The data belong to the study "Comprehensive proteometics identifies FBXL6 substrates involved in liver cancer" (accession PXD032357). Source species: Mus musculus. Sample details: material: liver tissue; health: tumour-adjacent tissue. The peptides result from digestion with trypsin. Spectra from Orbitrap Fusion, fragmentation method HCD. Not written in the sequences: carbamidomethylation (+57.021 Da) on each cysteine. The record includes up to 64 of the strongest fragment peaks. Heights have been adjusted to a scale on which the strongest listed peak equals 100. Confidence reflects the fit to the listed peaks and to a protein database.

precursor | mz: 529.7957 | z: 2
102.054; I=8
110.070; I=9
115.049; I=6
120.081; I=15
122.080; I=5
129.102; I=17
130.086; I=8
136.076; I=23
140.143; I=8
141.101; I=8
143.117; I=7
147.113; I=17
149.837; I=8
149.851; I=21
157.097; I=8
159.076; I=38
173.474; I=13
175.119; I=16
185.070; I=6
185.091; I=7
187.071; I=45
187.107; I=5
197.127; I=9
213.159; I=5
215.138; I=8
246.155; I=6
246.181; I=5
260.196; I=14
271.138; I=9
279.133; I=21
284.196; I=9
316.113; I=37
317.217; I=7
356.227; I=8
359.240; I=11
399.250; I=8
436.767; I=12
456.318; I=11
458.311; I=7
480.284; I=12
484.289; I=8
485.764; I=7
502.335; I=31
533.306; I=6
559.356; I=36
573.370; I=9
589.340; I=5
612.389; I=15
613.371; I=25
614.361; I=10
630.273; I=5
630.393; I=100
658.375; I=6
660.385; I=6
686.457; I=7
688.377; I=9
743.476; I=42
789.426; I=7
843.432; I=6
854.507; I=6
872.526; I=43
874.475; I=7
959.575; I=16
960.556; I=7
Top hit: DAELQK(+114.04)LK
ID confidence: probable
Could also be: none close
Elemental formula: C45H79N13O16; Bonds covered: 6 of 7; Neutral mass: 1057.577 Da; Order not shown by the fragments: D1-A2
Matched peaks:
102.054; I=8 [imm. E]
110.070; I=9 [?]
115.049; I=6 [?]
120.081; I=15 [?]
122.080; I=5 [?]
129.102; I=17 [y1-H2O]
130.086; I=8 [y1-NH3]
136.076; I=23 [?]
140.143; I=8 [?]
141.101; I=8 [?]
143.117; I=7 [?]
147.113; I=17 [y1]
149.837; I=8 [?]
149.851; I=21 [?]
157.097; I=8 [?]
159.076; I=38 [a2]
173.474; I=13 [?]
175.119; I=16 [?]
185.070; I=6 [?]
185.091; I=7 [?]
187.071; I=45 [b2]
187.107; I=5 [?]
197.127; I=9 [?]
213.159; I=5 [?]
215.138; I=8 [?]
246.155; I=6 [?]
246.181; I=5 [?]
260.196; I=14 [y2]
271.138; I=9 [?]
279.133; I=21 [?]
284.196; I=9 [?]
316.113; I=37 [b3]
317.217; I=7 [?]
356.227; I=8 [internal-K(+114.04)L]
359.240; I=11 [?]
399.250; I=8 [?]
436.767; I=12 [y6^2]
456.318; I=11 [?]
458.311; I=7 [?]
480.284; I=12 [?]
484.289; I=8 [internal-LQK(+114.04)]
485.764; I=7 [?]
502.335; I=31 [y3]
533.306; I=6 [?]
559.356; I=36 [?]
573.370; I=9 [?]
589.340; I=5 [?]
612.389; I=15 [?]
613.371; I=25 [y4-NH3]
614.361; I=10 [?]
630.273; I=5 [?]
630.393; I=100 [y4]
658.375; I=6 [?]
660.385; I=6 [?]
686.457; I=7 [?]
688.377; I=9 [?]
743.476; I=42 [y5]
789.426; I=7 [?]
843.432; I=6 [?]
854.507; I=6 [y6-H2O]
872.526; I=43 [y6]
874.475; I=7 [?]
959.575; I=16 [?]
960.556; I=7 [?]